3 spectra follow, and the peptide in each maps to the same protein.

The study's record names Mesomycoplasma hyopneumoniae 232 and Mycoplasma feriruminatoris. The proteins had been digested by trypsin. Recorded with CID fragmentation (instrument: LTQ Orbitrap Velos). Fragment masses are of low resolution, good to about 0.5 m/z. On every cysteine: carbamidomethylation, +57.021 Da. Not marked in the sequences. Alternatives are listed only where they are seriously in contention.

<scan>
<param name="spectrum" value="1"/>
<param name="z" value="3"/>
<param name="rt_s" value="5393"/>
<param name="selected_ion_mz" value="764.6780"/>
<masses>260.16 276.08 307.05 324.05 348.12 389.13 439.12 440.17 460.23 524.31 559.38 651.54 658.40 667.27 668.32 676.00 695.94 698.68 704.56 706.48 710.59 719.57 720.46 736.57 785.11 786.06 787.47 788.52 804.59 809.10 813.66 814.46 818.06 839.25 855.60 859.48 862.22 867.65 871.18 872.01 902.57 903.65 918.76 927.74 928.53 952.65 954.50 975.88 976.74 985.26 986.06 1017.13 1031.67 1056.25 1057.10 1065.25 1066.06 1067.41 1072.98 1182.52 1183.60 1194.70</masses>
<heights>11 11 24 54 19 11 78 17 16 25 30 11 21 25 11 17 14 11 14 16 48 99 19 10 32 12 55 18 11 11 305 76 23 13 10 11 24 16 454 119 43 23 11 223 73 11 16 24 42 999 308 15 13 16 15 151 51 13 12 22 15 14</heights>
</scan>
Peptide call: YCDIDGMSRYEDEVVAELK
Conf.: 99%
Peak annotations: 324.05 b2; 439.12 b3; 440.17 b3 isotope; 559.38 y5; 658.40 y6; 667.27 b5; 668.32 b5 isotope; 719.57 y12^2; 785.11 y13^2; 787.47 y7; 788.52 y7 isotope; 813.66 y14^2; 818.06 b13^2; 871.18 y15^2; 902.57 y8; 903.65 y8 isotope; 927.74 y16^2; 985.26 y17^2; 1065.25 y18^2

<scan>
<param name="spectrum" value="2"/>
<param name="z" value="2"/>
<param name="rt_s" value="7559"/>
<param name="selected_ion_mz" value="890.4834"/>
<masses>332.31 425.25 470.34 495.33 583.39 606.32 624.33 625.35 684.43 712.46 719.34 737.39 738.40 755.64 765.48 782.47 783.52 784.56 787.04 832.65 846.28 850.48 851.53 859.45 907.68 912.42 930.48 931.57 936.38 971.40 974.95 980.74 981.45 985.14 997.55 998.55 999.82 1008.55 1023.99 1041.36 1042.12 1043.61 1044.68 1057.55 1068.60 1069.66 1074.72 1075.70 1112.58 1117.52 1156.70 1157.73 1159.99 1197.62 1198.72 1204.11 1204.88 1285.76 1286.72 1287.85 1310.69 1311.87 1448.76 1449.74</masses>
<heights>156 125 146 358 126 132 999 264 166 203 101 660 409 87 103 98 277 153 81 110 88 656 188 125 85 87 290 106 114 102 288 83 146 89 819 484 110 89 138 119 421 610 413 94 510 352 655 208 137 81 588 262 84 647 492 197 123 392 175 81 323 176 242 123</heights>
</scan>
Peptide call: AAVDLIEAFILEYGQK
Conf.: 99%
Peak annotations: 332.31 y3; 470.34 b5; 495.33 y4; 583.39 b6; 606.32 y5-18; 624.33 y5; 625.35 y5 isotope; 684.43 a7; 712.46 b7 or y12^2; 737.39 y6; 738.40 y6 isotope; 765.48 b8-18; 783.52 b8; 784.56 b8 isotope; 850.48 y7; 851.53 y7 isotope; 912.42 b9-18; 930.48 b9; 931.57 b9 isotope; 997.55 y8; 998.55 y8 isotope; 1043.61 b10; 1044.68 b10 isotope; 1068.60 y9; 1069.66 y9 isotope; 1156.70 b11; 1157.73 b11 isotope; 1197.62 y10; 1198.72 y10 isotope; 1285.76 b12; 1286.72 b12 isotope; 1310.69 y11; 1311.87 y11 isotope; 1448.76 b13; 1449.74 b13 isotope

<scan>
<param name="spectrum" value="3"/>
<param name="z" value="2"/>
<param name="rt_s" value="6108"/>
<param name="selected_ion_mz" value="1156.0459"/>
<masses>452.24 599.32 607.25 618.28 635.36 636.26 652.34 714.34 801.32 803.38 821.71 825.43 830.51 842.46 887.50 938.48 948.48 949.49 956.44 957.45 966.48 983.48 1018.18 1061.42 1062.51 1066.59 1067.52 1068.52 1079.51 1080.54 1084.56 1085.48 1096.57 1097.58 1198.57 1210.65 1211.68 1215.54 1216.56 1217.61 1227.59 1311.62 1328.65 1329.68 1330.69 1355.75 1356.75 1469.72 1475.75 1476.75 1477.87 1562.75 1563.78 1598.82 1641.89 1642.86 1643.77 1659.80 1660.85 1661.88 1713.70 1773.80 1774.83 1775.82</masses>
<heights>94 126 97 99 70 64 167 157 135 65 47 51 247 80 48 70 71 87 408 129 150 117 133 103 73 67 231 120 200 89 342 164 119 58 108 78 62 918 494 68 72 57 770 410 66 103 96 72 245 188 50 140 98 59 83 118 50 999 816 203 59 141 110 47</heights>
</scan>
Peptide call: IYFNNPSFLMQNQDFFASK
Conf.: 99%
Peak annotations: 452.24 y4; 599.32 y5; 635.36 b5-17; 652.34 b5; 714.34 y6; 825.43 y7-17; 830.51 y14^2; 842.46 y7; 887.50 y15^2; 938.48 y8-18; 956.44 y8; 957.45 y8 isotope; 966.48 b8-17; 983.48 b8; 1018.18 y17^2; 1066.59 y9-18; 1067.52 y9-17; 1068.52 y9-17 isotope; 1079.51 b9-17; 1080.54 b9-17 isotope; 1084.56 y9; 1085.48 y9 isotope; 1096.57 b9; 1097.58 b9 isotope; 1198.57 y10-17; 1210.65 b10-17; 1211.68 b10-17 isotope; 1215.54 y10; 1216.56 y10 isotope; 1227.59 b10; 1311.62 y11-17; 1328.65 y11; 1329.68 y11 isotope; 1355.75 b11; 1356.75 b11 isotope; 1469.72 b12; 1475.75 y12; 1476.75 y12 isotope; 1562.75 y13; 1563.78 y13 isotope; 1642.86 y14-17; 1643.77 y14-17 isotope; 1659.80 y14; 1660.85 y14 isotope; 1773.80 y15; 1774.83 y15 isotope

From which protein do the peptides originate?
Endo-1,4-beta-glucanase (celM, Q601F0, Mesomycoplasma hyopneumoniae).

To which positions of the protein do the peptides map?
YCDIDGMSRYEDEVVAELK (10-28), IYFNNPSFLMQNQDFFASK (158-176), AAVDLIEAFILEYGQK (333-348).

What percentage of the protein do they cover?
Coverage by residue: 54 of 356 (15%).